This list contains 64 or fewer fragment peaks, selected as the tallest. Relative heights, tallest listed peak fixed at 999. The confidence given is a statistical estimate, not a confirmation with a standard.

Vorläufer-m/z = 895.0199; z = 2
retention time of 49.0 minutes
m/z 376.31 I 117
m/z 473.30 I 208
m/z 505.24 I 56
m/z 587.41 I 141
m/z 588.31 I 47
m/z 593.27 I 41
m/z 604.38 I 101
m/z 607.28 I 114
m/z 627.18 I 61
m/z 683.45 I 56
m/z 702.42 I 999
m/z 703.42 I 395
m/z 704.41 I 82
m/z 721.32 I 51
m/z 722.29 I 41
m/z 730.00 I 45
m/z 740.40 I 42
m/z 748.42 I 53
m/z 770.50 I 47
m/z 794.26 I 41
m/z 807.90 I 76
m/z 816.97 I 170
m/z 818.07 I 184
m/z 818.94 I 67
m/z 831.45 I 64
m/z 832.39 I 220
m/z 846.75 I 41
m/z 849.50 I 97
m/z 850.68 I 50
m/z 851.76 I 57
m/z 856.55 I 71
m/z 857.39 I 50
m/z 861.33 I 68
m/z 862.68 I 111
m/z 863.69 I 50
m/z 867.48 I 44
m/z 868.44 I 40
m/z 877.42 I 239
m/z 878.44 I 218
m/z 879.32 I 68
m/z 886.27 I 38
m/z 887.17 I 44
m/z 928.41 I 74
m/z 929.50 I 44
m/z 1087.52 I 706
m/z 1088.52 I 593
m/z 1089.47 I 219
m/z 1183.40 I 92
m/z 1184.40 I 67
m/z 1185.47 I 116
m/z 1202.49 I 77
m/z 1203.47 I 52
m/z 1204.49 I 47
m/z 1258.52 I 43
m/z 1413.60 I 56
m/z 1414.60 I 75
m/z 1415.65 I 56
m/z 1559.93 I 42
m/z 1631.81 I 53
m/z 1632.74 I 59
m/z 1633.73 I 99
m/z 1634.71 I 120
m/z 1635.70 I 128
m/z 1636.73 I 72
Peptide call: [+229.1629]-K[+229.1629]DPEQEVEK[+229.1629] (prob. 98%)
Elemental formula: C70[13C]12H136N15[15N]3O25 | Monoisotopic mass: 1788.0238 Da | Precursor error: +0.8 ppm | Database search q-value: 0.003
Identified fragments:
376.31,y1
505.24,y2
604.38,y3
861.33,y5
1087.52,y7
1202.49,y8
587.41,b1
702.42,b2
928.41,b4
1413.60,b8
1185.47,b6 or y8-NH3
588.31,b1+i
703.42,b2+i
929.50,b4+i
1088.52,y7+i
1203.47,y8+i

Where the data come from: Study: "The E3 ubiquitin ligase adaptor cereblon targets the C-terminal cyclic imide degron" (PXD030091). The study's record names Homo sapiens and Bos taurus. Sample conditions: strain: HEK293T; material: cells. The peptides come from proteins digested with trypsin. Setup: Orbitrap Fusion Lumos, CID. MS2 resolution: low (0.5 m/z tolerance).